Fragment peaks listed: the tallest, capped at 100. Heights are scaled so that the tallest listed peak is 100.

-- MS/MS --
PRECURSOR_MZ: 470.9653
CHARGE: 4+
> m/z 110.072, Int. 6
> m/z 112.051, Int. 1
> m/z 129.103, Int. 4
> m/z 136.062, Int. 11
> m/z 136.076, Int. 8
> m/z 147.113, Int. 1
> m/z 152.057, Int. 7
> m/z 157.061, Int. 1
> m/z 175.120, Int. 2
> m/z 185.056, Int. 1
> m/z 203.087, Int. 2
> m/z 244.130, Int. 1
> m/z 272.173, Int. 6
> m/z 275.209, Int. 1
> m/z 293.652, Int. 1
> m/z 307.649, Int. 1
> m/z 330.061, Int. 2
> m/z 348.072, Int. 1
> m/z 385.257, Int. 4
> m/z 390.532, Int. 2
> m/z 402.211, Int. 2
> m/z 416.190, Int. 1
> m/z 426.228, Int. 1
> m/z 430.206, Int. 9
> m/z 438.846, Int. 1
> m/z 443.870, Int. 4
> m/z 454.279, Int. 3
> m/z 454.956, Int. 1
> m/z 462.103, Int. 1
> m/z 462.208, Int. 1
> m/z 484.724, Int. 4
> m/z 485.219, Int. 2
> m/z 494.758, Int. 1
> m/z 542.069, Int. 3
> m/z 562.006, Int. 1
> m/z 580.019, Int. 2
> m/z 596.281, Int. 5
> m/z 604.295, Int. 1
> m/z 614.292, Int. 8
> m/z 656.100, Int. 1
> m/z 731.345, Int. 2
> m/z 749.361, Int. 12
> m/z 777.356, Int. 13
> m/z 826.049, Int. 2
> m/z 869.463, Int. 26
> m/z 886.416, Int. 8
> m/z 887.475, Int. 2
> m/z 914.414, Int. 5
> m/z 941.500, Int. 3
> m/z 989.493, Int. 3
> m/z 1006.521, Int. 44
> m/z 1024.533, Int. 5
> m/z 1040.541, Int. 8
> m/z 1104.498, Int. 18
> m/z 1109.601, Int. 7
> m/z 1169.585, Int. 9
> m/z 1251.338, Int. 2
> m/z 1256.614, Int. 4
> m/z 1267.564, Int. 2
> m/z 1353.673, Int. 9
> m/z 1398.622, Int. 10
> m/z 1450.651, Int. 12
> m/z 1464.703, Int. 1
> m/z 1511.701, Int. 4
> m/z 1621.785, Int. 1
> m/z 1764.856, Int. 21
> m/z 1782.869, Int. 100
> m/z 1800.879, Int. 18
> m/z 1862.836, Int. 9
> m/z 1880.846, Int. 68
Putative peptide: GSREPSYHGSRDS(+79.97)LPR
Posterior probability: 60%
Not ruled out: GSREPSYHGS(+79.97)RDSLPR [35%]
Protein: G-protein coupled receptors family 1 profile domain-containing protein (A0A913X7H3)
Protein's organism: Exaiptasia diaphana
Annotated peaks, assuming the first:
1880.85 precursor
1006.52 y9-H3PO4
869.46 y8-H3PO4
1104.50 y9
777.36 b7
749.36 a7
1398.62 b13-H3PO4
430.21 b4
1169.59 y10-H3PO4
1353.67 y12-H3PO4
614.29 b6
136.08 imm(Y)
886.42 a8
110.07 imm(H)
272.17 y2
596.28 b6-H2O
914.41 b8
1256.61 y11-H3PO4
443.87 b12+++
1511.70 b14-H3PO4
385.26 y3
454.28 y4-H3PO4
1267.56 y10
175.12 y1
485.22 int. PSYH
402.21 a4
307.65 b6++
416.19 int. GSRD

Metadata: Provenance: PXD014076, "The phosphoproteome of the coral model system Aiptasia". Sample organism: Exaiptasia diaphana. Conditions of this sample: material: whole anemones; extract: TiO2 phosphopeptide enrichment after high pH fractionation. enzyme=trypsin. Charge deconvolution was applied to those fragments whose charge was readable.